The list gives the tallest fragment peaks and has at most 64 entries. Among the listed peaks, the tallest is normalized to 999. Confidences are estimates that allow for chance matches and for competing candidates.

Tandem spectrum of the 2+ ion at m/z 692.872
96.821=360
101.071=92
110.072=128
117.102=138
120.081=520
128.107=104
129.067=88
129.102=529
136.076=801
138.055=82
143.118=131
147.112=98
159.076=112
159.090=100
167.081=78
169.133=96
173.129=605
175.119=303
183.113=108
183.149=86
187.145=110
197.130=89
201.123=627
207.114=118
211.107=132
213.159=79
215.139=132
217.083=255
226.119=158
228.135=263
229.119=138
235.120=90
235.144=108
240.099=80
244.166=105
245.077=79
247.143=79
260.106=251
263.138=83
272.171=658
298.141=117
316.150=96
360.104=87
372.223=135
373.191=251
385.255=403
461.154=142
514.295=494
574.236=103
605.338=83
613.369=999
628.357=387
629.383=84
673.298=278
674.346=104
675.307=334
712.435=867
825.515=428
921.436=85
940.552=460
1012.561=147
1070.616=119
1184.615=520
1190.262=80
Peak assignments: [(175.119, "y1"), (272.171, "y2"), (385.255, "y3"), (514.295, "y4"), (613.369, "y5"), (712.435, "y6"), (825.515, "y7"), (940.552, "y8"), (1184.615, "y10"), (201.123, "b2"), (316.150, "b3"), (673.298, "b6"), (183.113, "b2-H2O"), (298.141, "b3-H2O"), (173.129, "a2"), (213.159, "internal LV"), (217.083, "internal TD"), (229.119, "internal DL"), (245.077, "internal DE"), (360.104, "internal DED"), (461.154, "internal TDED")]
Rank 1: VTDEDLVVEIPR
Reliability: near certain
PTMs: none | Cleavages seen: 10 of 11 | From protein: 2Fe-2S ferredoxin (fdx, P0A9R5) | Protein positions: 91-102 | Observed mass: 1383.729 Da | Stretches of unproven order: V1-T2

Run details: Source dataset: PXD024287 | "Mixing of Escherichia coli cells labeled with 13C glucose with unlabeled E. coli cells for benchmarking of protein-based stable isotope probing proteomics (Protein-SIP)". The biological source of the sample is Escherichia coli. Benchmark for protein-based stable isotope probing (Protein-SIP) algorithms. Escherichia coli was grown to near-complete labeling on M9 glucose in which 1% or 10% of the glucose was single-carbon (13C2) or fully labeled (13C1-6) 13C glucose, in triplicate cultures. Labeled cells were then mixed with unlabeled cells at fixed ratios (50% to 99% unlabeled) to test quantification of partial labeling. Experimental condition: strain: K-12; material: cell pellet; medium: M9 minimal medium with glucose. For digestion, trypsin was used. Data were collected with HCD fragmentation on Q Exactive Plus.